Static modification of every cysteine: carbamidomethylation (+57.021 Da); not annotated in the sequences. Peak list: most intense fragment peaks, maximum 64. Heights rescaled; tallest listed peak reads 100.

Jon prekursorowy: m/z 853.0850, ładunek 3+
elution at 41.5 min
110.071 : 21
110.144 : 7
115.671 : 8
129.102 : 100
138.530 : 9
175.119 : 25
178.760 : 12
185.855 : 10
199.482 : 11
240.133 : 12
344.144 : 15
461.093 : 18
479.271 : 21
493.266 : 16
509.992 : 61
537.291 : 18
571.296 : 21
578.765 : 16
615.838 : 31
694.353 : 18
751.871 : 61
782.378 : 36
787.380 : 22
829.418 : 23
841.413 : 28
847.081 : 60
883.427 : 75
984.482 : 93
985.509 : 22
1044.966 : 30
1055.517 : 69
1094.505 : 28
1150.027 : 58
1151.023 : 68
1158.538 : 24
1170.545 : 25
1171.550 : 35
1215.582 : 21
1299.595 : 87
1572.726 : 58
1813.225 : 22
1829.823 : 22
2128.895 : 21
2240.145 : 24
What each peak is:
y_1	175.12
y_6	782.38
y_7	883.43
y_8	984.48
y_9	1055.52
y_10	1170.55
y_11	1299.60
y_14	1572.73
y_19++	1044.97
y_20++	1094.51
y_21++	1158.54
b_9++	493.27
b_13++	694.35
b_14++	751.87
b_15++	787.38
y_21-NH3++	1150.03
b_11-H2O++	571.30
precursor-H2O+++	847.08
internal-VED	344.14
immonium H	110.07
y_10 isotope	1171.55
Putative IDs: {"KIQVGQHGHSSVEDATTAMELYR": 0.99}
Formula: C108H173N33O37S; Calculated monoisotopic mass: 2556.2391 Da; Precursor error: -2.3 ppm; Share of listed intensity explained: 60%; Source protein: Apoptosis-enhancing nuclease (AEN, Q8WTP8); Protein's organism: Homo sapiens; Order not fixed by the main ion series: K1-I2, G5-H9, S10-V12, A18-Y22

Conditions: Organism of origin: Homo sapiens. Protease for the digest: trypsin. Fragmentation mode: HCD.